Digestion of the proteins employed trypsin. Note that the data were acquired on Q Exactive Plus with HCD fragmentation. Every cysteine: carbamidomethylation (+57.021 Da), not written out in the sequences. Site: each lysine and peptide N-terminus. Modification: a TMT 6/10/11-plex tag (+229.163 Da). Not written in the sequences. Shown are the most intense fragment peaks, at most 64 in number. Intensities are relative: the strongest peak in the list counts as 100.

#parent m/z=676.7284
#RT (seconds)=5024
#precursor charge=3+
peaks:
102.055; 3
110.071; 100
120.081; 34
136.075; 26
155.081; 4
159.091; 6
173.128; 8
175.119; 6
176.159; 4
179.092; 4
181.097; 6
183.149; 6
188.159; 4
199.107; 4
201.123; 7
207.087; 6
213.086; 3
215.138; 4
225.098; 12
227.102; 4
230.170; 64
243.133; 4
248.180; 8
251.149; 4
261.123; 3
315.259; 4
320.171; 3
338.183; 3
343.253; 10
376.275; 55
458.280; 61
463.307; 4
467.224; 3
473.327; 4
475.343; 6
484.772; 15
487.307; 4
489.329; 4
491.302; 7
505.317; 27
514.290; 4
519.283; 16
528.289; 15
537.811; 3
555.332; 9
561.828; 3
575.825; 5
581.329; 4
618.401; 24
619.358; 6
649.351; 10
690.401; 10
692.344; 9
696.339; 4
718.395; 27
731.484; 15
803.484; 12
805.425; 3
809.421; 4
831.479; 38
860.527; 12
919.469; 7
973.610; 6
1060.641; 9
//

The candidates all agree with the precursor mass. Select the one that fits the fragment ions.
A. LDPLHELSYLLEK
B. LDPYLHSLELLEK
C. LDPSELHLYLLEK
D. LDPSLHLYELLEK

B
Matched b and y ions per candidate: 9 for A, 16 for B, 8 for C and 9 for D.

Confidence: 99%
Interpreted peaks: {"y1": 376.28, "y2": 505.32, "y3": 618.40, "y4": 731.48, "y5": 860.53, "y6": 973.61, "y6(2+)": 487.31, "y7": 1060.64, "b1": 343.25, "b2": 458.28, "b3": 555.33, "b4": 718.40, "b5": 831.48, "b6(2+)": 484.77, "b7(2+)": 528.29, "b9(2+)": 649.35, "b7-H2O(2+)": 519.28, "b8-H2O(2+)": 575.83, "a1": 315.26, "a4": 690.40, "a5": 803.48, "SL-CO internal": 173.13, "SL internal": 201.12, "HS-H2O internal": 207.09, "DP internal": 213.09, "LE-CO internal": 215.14, "HS internal": 225.10, "LE internal": 243.13, "LH internal": 251.15, "PY internal": 261.12, "LHS-H2O internal": 320.17, "LHS internal": 338.18, "HSLE internal": 467.22, "immonium E": 102.06, "immonium H": 110.07, "immonium Y": 136.08, "whole tag": 230.17}